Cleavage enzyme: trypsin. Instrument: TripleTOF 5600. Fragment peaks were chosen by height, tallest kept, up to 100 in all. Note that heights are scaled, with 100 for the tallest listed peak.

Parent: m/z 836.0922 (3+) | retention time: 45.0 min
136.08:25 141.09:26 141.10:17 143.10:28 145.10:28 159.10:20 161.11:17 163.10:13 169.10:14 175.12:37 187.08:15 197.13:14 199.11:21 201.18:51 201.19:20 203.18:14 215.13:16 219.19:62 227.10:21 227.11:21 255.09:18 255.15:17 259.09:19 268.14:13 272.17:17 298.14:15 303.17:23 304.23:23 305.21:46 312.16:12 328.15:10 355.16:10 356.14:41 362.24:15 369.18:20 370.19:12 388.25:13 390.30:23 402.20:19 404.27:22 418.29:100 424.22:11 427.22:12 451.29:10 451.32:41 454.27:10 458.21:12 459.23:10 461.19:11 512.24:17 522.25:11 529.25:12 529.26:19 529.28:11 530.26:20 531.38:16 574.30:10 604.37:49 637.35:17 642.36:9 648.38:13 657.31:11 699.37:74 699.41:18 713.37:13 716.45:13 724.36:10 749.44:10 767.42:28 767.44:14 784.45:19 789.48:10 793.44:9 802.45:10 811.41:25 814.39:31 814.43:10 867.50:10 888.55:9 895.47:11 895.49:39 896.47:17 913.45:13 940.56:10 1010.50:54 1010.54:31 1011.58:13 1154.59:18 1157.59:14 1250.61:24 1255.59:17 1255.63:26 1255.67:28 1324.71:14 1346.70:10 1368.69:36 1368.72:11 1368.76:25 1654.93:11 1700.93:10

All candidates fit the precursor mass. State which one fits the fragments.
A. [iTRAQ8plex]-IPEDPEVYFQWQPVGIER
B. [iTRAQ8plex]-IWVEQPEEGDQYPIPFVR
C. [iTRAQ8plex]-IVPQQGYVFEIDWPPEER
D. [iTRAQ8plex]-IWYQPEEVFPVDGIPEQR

(D)
Series b and y, matched ions: 2 for A, 3 for B, 3 for C and 13 for D.

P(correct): 99%
Interpreted peaks: y1 175.12; y2 303.17; y4 529.28; y5 642.36; y6 699.37; y7 814.39; y9 1010.54; y10 1157.59; b1 418.29; b2 604.37; b3 767.44; b4 895.49; b7 1250.61; y4-NH3 512.24; y8-H2O 895.47; y12-NH3 1368.69; b3-H2O 749.44; a1 390.30; a4 867.50; internal QPE 355.16; internal PEE 356.14; internal PVDG 369.18; Imm-Y 136.08